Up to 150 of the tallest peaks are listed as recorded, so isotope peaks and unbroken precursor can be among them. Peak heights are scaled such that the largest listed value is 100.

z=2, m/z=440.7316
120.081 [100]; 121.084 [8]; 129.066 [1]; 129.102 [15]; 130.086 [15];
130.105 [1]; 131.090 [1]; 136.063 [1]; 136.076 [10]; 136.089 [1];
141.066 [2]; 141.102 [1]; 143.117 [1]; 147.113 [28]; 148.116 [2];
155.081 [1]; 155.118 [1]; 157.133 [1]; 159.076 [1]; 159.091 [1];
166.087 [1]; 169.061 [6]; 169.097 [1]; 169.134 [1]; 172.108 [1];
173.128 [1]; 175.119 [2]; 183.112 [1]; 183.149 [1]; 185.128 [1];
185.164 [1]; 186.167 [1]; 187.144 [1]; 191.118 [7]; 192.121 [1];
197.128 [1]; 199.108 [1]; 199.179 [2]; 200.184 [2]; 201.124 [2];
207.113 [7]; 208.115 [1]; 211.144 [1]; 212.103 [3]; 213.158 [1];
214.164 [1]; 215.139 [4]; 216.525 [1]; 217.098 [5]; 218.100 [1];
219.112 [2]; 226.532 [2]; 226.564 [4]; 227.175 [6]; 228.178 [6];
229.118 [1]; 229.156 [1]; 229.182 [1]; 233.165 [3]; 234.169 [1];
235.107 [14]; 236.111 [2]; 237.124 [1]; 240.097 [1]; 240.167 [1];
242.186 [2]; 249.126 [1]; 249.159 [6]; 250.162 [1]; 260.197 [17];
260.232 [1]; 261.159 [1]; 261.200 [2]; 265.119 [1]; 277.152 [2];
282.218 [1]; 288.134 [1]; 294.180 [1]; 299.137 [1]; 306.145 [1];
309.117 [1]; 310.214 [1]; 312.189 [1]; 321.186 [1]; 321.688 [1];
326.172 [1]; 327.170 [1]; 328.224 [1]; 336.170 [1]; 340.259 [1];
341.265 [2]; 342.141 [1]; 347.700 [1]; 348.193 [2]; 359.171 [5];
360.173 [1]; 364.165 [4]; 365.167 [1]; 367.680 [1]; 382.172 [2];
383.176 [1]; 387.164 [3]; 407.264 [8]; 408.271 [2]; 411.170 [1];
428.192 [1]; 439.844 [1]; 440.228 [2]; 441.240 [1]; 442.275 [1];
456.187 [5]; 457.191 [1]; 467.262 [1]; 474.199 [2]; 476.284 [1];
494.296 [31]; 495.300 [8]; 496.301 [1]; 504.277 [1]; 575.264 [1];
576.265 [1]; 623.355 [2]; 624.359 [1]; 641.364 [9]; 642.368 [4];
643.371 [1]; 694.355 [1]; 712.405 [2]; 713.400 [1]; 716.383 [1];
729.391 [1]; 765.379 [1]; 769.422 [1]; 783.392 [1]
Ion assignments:
| m/z | ion |
|---|---|
| 147.113 | y1 +K |
| 260.197 | y2 +L |
| 407.264 | y3 +F |
| 494.296 | y4 +S |
| 387.164 | b3 +(+42.01)-MVN |
| 474.199 | b4 +S |
| 129.102 | y1-H2O |
| 130.086 | y1-NH3 |
| 242.186 | y2-H2O |
| 476.284 | y4-H2O |
| 456.187 | b4-H2O |
| 359.171 | a3 |
| 207.113 | internal-SF-CO |
| 217.098 | internal-SF-H2O |
| 233.165 | internal-FL-CO |
| 235.107 | internal-SF |
| 261.159 | internal-FL |
| 348.193 | internal-SFL |
| 120.081 | imm. F |
| 121.084 | imm. F iso1 |
| 130.105 | y1-H2O iso1 |
| 131.090 | y1-NH3 iso1 |
| 148.116 | y1 iso1 |
| 208.115 | internal-SF-CO iso1 |
| 218.100 | internal-SF-H2O iso1 |
| 234.169 | internal-FL-CO iso1 |
| 236.111 | internal-SF iso1 |
| 261.200 | y2 iso1 |
| 360.173 | a3 iso1 |
| 408.271 | y3 iso1 |
| 457.191 | b4-H2O iso1 |
| 495.300 | y4 iso1 |
| 496.301 | y4 iso2 |
Interpretation: (+42.01)-MVNSFLK (confidence 80%)

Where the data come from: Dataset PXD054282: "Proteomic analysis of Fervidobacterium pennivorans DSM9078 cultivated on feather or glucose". Sample species: Fervidobacterium pennivorans DSM 9078. Sample details: strain: DSM 9078; genome: CP003260. enzyme=trypsin. Acquired on Orbitrap Exploris 480.